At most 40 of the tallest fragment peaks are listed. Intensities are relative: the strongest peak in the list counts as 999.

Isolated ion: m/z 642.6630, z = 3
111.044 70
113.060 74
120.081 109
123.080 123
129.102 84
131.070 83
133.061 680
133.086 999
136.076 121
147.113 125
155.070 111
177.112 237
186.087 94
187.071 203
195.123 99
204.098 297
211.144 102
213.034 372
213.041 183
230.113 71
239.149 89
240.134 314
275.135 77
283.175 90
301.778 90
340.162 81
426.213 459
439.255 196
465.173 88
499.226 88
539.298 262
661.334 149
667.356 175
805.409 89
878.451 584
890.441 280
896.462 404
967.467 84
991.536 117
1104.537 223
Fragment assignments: 890.441 (y7); 1104.537 (y9); 661.334 (y5); 147.113 (y1); 136.076 (Imm-Y); 120.081 (Imm-F); 186.087 (b2); 499.226 (b6); 129.102 (y1-H2O)
Possible peptides:
#1 ANNGAAPLIDVTQFGYFK 0.90
Modified residues: none
Monoisotopic mass: 1924.9683 Da
Precursor mass error: -0.6 ppm
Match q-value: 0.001
Order not shown by the fragments: A1-N2, N3-A6, P7-I9, D10-V11, T12-Q13, F14-F17

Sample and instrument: Species of origin: Nicotiana benthamiana. The sample: material: leaf; extract: streptavidin-enriched biotinylated proteins; treatment: biotin labelling; method: Q Exactive HF, top7; pooled peak list. Protein digestion was performed with trypsin. Fragments with a clear isotope pattern were recalculated as singly charged ions.